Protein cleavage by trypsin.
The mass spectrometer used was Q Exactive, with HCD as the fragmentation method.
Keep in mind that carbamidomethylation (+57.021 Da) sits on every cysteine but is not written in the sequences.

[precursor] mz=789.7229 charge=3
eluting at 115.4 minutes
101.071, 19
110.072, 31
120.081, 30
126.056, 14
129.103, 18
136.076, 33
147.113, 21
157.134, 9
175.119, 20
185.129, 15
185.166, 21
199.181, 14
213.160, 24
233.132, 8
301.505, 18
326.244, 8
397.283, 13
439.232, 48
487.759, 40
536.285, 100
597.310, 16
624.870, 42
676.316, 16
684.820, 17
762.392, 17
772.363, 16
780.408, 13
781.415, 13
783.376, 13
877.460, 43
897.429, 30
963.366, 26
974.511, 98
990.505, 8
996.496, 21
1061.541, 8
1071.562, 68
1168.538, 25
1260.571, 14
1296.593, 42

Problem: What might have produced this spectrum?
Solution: LFHAQGENVGDQPPPPFPYTR, 99%

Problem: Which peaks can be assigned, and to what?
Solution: 101.071 (immonium Q), 110.072 (immonium H), 120.081 (immonium F), 136.076 (immonium Y), 175.119 (y1), 439.232 (y3), 487.759 (y8 2+), 536.285 (y4), 597.310 (b5), 762.392 (y6-H2O), 780.408 (y6), 781.415 (y6 isotope), 783.376 (b7), 877.460 (y7), 897.429 (b8), 974.511 (y8), 996.496 (b9), 1071.562 (y9), 1168.538 (b11), 1296.593 (b12)